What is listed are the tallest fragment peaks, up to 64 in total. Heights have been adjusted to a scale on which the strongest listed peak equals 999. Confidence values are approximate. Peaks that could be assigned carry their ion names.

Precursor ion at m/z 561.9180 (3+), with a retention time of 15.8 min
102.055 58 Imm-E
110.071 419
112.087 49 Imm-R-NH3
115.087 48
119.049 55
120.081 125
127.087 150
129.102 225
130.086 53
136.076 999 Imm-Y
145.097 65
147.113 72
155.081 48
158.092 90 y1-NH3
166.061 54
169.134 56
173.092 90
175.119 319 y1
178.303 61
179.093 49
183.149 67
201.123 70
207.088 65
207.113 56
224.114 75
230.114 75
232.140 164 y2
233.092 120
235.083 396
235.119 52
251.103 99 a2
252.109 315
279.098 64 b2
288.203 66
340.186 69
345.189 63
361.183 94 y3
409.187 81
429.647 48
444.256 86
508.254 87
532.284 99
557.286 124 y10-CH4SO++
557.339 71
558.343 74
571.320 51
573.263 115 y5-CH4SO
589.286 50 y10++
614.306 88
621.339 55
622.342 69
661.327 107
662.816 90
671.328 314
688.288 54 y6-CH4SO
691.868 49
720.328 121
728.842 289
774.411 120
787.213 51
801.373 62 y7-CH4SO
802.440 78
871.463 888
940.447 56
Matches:
#1 YDNNGVRLDM[+15.9949]EEGR (90%)
PTMs: oxidation on M10
Intensity explained: 28%
Cleavages seen: 5 of 13

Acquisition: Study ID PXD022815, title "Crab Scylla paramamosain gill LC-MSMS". The biological material was derived from Scylla paramamosain. Digestion enzyme: trypsin. Data were collected with HCD fragmentation on Orbitrap Fusion Lumos.